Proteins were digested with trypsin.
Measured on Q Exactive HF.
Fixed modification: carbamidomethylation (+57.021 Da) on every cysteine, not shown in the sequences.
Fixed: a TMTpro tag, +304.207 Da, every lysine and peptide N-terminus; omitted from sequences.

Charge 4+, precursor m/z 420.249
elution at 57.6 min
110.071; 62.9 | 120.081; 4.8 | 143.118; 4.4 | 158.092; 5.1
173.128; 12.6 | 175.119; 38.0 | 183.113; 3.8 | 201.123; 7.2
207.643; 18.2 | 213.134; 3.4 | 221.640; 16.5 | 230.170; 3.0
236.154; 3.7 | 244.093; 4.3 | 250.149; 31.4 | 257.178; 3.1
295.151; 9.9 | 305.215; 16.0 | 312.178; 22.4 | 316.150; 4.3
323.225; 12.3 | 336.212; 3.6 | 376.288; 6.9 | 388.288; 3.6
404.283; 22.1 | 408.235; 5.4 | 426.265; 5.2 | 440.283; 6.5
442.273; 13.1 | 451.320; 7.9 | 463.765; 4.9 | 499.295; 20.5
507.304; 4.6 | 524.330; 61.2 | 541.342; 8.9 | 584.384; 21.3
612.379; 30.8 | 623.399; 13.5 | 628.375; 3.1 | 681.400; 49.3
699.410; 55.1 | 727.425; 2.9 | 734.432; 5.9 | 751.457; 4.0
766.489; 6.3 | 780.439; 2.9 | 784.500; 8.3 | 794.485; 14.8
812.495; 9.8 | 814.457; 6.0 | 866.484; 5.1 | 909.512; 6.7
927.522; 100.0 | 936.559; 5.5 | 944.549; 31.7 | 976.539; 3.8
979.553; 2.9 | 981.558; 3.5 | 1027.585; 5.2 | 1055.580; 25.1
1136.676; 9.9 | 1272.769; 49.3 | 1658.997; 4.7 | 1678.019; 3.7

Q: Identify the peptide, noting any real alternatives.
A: HGLSLDQVVLHR 0.99

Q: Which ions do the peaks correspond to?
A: 110.071 is imm(H); 158.092 is y1-NH3; 173.128 is internal LS-CO; 175.119 is y1; 183.113 is internal LS-H2O; 201.123 is internal LS; 213.134 is y3(2+); 221.640 is b1(2+); 244.093 is internal DQ; 250.149 is b2(2+); 295.151 is y2-NH3; 305.215 is cleaved tag; 312.178 is y2; 316.150 is internal SLD; 408.235 is y3-NH3; 442.273 is b1; 499.295 is b2; 507.304 is y4-NH3; 524.330 is y4; 584.384 is a3; 612.379 is b3; 623.399 is y5; 681.400 is b4-H2O; 699.410 is b4; 734.432 is y6-NH3; 751.457 is y6; 784.500 is a5; 794.485 is b5-H2O; 812.495 is b5; 866.484 is y7; 909.512 is b6-H2O; 927.522 is b6; 1027.585 is a7; 1055.580 is b7

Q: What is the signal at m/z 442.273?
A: The peak at m/z 442.273 belongs to b1, i.e. the first residue (H), charge 1+.

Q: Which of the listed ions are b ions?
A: b1, b2, b3, b4, b5, b6 and b7.

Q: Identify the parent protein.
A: Regulator of G-protein signaling 14 (Rgs14, O08773), residues 406 to 417.